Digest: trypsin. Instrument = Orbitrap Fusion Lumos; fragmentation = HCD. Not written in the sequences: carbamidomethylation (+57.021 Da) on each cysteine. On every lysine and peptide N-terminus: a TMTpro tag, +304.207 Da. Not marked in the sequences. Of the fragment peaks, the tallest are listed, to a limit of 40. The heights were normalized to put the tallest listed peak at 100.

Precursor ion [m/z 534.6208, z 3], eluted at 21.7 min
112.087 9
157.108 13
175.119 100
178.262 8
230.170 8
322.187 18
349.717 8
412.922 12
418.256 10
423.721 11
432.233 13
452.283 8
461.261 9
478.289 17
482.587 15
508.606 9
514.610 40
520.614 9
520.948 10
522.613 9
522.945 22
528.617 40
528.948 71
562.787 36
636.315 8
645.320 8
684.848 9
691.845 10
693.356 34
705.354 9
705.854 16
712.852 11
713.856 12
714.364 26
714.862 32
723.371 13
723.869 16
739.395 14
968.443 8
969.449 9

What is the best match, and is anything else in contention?
FATDRNDFRR (99%)

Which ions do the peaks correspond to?
y1 175.119 | precursor-NH3+++ 528.948 | precursor-H2O+++ 528.617 | b7++ 562.787 | b9++ iso1 714.862 | b9++ 714.364 | y3 478.289 | b9-NH3++ 705.854 | b4 739.395 | y1-H2O 157.108 | y6++ 432.233 | y6-NH3++ 423.721 | y3-NH3 461.261 | R-NH3 immonium 112.087 | b1 452.283 | b8++ 636.315